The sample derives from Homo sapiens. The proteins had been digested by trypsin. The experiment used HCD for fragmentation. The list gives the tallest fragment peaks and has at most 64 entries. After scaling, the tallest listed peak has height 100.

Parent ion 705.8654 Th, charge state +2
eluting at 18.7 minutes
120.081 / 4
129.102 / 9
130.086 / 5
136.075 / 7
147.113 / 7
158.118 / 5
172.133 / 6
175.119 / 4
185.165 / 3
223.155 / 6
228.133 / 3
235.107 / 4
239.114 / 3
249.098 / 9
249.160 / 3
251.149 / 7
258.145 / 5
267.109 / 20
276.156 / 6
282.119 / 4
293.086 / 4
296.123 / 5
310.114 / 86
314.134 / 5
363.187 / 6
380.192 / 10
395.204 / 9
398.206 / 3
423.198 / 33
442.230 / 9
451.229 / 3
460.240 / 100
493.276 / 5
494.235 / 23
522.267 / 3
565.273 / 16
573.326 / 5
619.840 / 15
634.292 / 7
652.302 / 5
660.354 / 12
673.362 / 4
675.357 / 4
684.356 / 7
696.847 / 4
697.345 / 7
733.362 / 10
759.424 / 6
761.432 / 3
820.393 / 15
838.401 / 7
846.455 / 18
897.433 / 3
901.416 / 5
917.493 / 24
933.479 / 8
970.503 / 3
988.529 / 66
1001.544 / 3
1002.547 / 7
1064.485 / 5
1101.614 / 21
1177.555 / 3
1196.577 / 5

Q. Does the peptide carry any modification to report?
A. Yes, it carries carbamylation on the N-terminus.

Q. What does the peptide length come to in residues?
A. Residues: 13.

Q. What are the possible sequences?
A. (carb)-EHIAASVSIPSEK 99%

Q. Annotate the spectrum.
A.
y4 460.24
b2 310.11
y10 988.53
b3 423.20
y9 917.49
b4 494.24
y11 1101.61
y8 846.46
b5 565.27
y12²⁺ 619.84
b8-H2O 820.39
y6 660.35
b7-H2O 733.36
a3 395.20
y4-H2O 442.23
y1-H2O 129.10
b9-H2O 933.48
precursor-NH3²⁺ 697.35
b6-H2O 634.29
int(HI) 251.15
y1 147.11
b8 838.40
y3 363.19
y7 759.42
int(HI-CO) 223.16
y2 276.16
int(PSE) 314.13
y2-H2O 258.15
int(PSE-H2O) 296.12
y1-NH3 130.09
b6 652.30
y5 573.33
a2 282.12